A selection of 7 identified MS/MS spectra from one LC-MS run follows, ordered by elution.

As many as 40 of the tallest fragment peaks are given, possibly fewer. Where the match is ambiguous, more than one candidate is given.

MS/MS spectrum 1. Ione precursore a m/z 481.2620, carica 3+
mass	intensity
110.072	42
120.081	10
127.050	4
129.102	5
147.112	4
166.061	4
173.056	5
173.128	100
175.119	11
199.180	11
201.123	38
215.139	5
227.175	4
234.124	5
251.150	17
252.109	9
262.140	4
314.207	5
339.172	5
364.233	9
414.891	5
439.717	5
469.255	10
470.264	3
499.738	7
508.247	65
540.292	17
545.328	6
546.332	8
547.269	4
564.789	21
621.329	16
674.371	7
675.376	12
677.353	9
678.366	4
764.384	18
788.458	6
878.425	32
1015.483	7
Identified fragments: 175.119 = y1+ +R; 469.255 = y3+ +FF; 540.292 = y4+ +A; 677.353 = y5+ +H; 764.384 = y6+ +S; 878.425 = y7+ +N; 439.717 = y7++; 1015.483 = y8+ +H; 508.247 = y8++; 564.789 = y9++ +L; 621.329 = y10++ +L; 201.123 = b2+ +SL; 314.207 = b3+ +L; 499.738 = y8-NH3++; 173.128 = a2+; 199.180 = int. LL-CO; 227.175 = int. LL; 251.150 = int. LH; 252.109 = int. HN; 364.233 = int. LLH; 110.072 = immonium H; 120.081 = immonium F
Candidate peptides:
1) SLLLHNSHAFFR, very high
Share of listed intensity explained: 83%

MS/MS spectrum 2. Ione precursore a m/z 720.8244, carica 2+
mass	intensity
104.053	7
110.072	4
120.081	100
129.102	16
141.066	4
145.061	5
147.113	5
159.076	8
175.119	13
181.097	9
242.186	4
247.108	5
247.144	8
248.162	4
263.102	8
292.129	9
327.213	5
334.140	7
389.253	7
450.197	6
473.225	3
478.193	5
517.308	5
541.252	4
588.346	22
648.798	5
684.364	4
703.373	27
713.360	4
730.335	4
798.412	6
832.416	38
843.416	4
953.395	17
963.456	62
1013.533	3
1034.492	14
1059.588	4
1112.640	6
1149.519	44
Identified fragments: 175.119 = y1+ +R; 389.253 = y3+ +TL; 517.308 = y4+ +Q; 588.346 = y5+ +A; 703.373 = y6+ +D; 832.416 = y7+ +E; 963.456 = y8+ +M; 1034.492 = y9+ +A; 1149.519 = y10+ +N(deam); 648.798 = y11++ +F; 145.061 = b2+ +SG; 292.129 = b3+ +F; 478.193 = b5+ +N(deam)A; 473.225 = y8-H2O++; 450.197 = a5+; 263.102 = int. FN(deam); 334.140 = int. FN(deam)A; 104.053 = immonium M; 120.081 = immonium F
Candidate peptides:
1) SGFN(deam)AMEDAQTLR, very high
Share of listed intensity explained: 75%

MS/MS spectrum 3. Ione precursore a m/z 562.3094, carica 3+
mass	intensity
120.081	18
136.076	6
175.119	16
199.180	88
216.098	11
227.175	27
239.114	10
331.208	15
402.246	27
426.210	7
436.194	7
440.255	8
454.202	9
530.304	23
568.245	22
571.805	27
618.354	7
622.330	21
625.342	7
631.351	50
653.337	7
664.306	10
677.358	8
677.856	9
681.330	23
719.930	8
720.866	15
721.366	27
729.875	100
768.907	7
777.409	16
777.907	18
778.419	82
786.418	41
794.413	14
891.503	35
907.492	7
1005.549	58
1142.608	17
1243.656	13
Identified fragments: 175.119 = y1+ +R; 331.208 = y3+ +GV; 402.246 = y4+ +A; 530.304 = y5+ +Q; 631.351 = y6+ +T; 778.419 = y7+ +F; 891.503 = y8+ +I; 1005.549 = y9+ +N; 1142.608 = y10+ +H; 571.805 = y10++; 1243.656 = y11+ +T; 622.330 = y11++; 729.875 = y13++ +SQ; 786.418 = y14++ +L; 227.175 = b2+ +IL; 794.413 = b7+; 907.492 = b8+ +I; 677.856 = b12++; 677.358 = y12-H2O++; 720.866 = y13-H2O++; 721.366 = y13-NH3++; 777.409 = y14-H2O++; 777.907 = y14-NH3++; 199.180 = a2+; 216.098 = int. SQ; 239.114 = int. TH; 454.202 = int. SQTH; 120.081 = immonium F
Candidate peptides:
1) ILSQTHNIFTQAGVR, very high
Share of listed intensity explained: 87%

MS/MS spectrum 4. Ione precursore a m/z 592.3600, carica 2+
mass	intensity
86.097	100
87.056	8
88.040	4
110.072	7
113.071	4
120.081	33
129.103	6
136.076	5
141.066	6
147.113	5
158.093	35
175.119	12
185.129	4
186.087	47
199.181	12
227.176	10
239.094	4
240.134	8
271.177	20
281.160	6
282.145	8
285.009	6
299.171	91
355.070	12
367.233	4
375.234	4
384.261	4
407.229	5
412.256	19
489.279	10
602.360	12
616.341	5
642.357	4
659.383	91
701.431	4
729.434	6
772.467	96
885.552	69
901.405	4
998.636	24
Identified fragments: 175.119 = y1+ +R; 375.234 = y3+ +SI; 489.279 = y4+ +N; 602.360 = y5+ +L; 659.383 = y6+ +G; 772.467 = y7+ +L; 885.552 = y8+ +L; 998.636 = y9+ +L; 186.087 = b2+ +NA; 299.171 = b3+ +L; 412.256 = b4+ +L; 642.357 = y6-NH3+; 281.160 = b3-H2O+; 282.145 = b3-NH3+; 87.056 = a1+; 158.093 = a2+; 271.177 = a3+; 384.261 = a4+; 185.129 = int. AL; 199.181 = int. LL-CO; 227.176 = int. LL; 86.097 = immonium L/I
Candidate peptides:
1) NALLLGLNSIR, very high
Share of listed intensity explained: 84%

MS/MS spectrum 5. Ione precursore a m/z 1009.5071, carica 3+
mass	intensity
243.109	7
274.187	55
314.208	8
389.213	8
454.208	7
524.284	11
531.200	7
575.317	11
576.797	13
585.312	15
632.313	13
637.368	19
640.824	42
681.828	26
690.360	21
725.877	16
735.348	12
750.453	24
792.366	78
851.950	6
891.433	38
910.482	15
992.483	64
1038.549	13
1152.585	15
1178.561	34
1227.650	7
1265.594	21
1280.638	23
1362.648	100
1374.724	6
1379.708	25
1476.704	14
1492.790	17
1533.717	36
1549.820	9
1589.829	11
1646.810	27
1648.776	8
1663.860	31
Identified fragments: 274.187 = y2+ +VR; 389.213 = y3+ +D; 575.317 = y5+ +SV; 735.348 = y6+ +C(cam); 792.366 = y7+ +G; 891.433 = y8+ +V; 992.483 = y9+ +T; 1178.561 = y10+ +W; 1265.594 = y11+ +S; 1362.648 = y12+ +P; 681.828 = y12++; 1476.704 = y13+ +N; 1533.717 = y14+ +G; 1646.810 = y15+ +L; 524.284 = b5+; 637.368 = b6+ +L; 750.453 = b7+ +L; 910.482 = b8+ +C(cam); 1038.549 = b9+ +Q; 1152.585 = b10+ +N; 576.797 = b10++; 1280.638 = b11+ +Q; 640.824 = b11++; 1379.708 = b12+ +V; 690.360 = b12++; 1492.790 = b13+ +L; 1549.820 = b14+ +G; 1663.860 = b15+ +N; 632.313 = b11-NH3++; 243.109 = int. QN; 531.200 = int. C(cam)QNQ
Candidate peptides:
1) SSLVHLLC(cam)QNQVLGNPSWTVGC(cam)SVDVR picked at isotope +1, high
Share of listed intensity explained: 91%

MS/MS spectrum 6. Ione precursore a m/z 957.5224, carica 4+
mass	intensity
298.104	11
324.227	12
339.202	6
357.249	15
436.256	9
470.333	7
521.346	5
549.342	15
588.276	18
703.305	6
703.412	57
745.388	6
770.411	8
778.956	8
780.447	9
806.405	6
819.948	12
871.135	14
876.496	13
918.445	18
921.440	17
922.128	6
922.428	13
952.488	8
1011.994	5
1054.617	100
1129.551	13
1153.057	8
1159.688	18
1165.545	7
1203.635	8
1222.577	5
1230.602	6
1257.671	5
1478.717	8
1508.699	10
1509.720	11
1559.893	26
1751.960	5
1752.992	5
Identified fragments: 357.249 = y3+ +PLK; 470.333 = y4+ +L; 1559.893 = y14+; 780.447 = y14++; 1054.617 = y19++; 703.412 = y19+++; 1159.688 = y21++ +PL; 806.405 = b8+; 921.440 = b9+ +D; 1165.545 = b11+ +PF; 1222.577 = b12+ +G; 1508.699 = b15+ +TGQ; 324.227 = int. LPL; 339.202 = int. QPL; 436.256 = int. QPLP; 549.342 = int. PPLQI; 588.276 = int. PFGTGQ
Candidate peptides:
1) LSSSFGNLDPFGTGQPLPPLQIPQQTAQHSIVLPLK picked at isotope +1, high
Share of listed intensity explained: 62%

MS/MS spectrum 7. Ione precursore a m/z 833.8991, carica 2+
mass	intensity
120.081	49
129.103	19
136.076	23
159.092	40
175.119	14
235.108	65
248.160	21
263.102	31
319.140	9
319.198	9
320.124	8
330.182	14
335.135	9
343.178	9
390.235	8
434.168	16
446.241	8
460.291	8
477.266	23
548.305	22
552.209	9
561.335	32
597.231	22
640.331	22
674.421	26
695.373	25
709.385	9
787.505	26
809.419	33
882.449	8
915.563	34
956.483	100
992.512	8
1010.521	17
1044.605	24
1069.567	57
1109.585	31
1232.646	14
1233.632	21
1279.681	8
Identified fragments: 248.160 = y2+ +TK; 319.198 = y3+ +A; 390.235 = y4+ +A; 477.266 = y5+ +S; 548.305 = y6+ +A; 695.373 = y7+ +F; 809.419 = y8+ +N; 956.483 = y9+ +F; 1069.567 = y10+ +L; 263.102 = b2+ +DF; 320.124 = b3+ +G; 434.168 = b4+ +N; 597.231 = b5+ +Y; 129.103 = y1-H2O+; 235.108 = a2+; 319.140 = int. FGN; 335.135 = int. GNY; 120.081 = immonium F; 136.076 = immonium Y
Candidate peptides:
1) DFGNYLFNFASAATK picked at isotope +1, high
Share of listed intensity explained: 59%

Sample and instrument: organism=Homo sapiens. The sample: run type: fraction series; strain: Hep3B; material: cells; health: hepatocellular carcinoma; method: Q Exactive, data-dependent LC-MS/MS; fraction: fraction 19. Fragmentation was done with HCD.